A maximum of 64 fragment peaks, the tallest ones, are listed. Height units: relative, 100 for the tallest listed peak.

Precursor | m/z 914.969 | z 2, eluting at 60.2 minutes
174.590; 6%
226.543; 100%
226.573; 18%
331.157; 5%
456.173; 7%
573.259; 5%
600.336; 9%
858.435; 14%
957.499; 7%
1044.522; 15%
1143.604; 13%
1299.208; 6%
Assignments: {"600.336": "y6+", "858.435": "y10+", "957.499": "y11+ +V", "1044.522": "y12+ +S", "1143.604": "y13+ +V", "573.259": "b6+", "456.173": "b5-H2O+"}
Rank 1: ETGADVIVSVGGGSPVDAAK
Probability: 90%
Formula: C77H129N21O30
Calculated monoisotopic mass: 1827.9214 Da
Explained intensity: 34%
Cleavages seen: 6 of 19
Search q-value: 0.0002
Measured neutral mass: 1827.923 Da
Residues the ladder does not order: E1-V6, G11-S14, P15-K20

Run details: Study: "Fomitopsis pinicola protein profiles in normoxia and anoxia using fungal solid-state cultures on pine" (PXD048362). The sample was obtained from Fomitopsis pinicola. The sample was digested using trypsin. Instrument = Orbitrap Exploris 480.